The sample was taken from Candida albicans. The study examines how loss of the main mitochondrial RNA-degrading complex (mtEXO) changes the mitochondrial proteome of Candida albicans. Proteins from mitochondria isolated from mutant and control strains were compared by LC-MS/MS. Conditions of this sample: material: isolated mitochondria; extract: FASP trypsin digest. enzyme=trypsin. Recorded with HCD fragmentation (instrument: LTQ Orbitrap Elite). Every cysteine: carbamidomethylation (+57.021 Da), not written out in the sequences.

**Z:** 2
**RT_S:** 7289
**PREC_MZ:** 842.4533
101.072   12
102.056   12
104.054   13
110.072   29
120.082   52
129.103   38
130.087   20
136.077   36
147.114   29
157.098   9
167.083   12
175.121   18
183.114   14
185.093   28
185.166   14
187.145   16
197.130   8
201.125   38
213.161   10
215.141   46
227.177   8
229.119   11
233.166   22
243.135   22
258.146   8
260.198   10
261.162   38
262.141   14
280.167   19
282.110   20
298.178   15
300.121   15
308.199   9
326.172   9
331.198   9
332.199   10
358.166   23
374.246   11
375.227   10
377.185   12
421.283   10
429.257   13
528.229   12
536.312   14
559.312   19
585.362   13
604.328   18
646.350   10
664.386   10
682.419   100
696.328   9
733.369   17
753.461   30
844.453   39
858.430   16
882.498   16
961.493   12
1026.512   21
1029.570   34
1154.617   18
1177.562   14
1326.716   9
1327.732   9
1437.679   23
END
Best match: LEDPSLFEAPPLIDK, confident
Modifications: none | Calculated monoisotopic mass: 1682.8767 Da | Mass error: +9.1 ppm | Share of listed intensity explained: 46% | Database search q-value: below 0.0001 | Order not shown by the fragments: L1-E2, P4-L6, P11-L12
Assigned peaks:
| m/z | ion |
|---|---|
| 102.056 | imm E |
| 120.082 | imm F |
| 129.103 | y1-H2O+ |
| 130.087 | y1-NH3+ |
| 147.114 | y1+ |
| 215.141 | a2+ |
| 243.135 | b2+ |
| 262.141 | y2+ |
| 280.167 | internal PSL-H2O |
| 282.110 | internal DPS-H2O |
| 298.178 | internal PSL |
| 300.121 | internal DPS |
| 308.199 | internal PPL |
| 358.166 | b3+ |
| 375.227 | y3+ |
| 421.283 | internal PPLI |
| 536.312 | internal PPLID |
| 585.362 | y5+ |
| 682.419 | y6+ |
| 753.461 | y7+ |
| 882.498 | y8+ |
| 1029.570 | y9+ |
| 1326.716 | y12+ |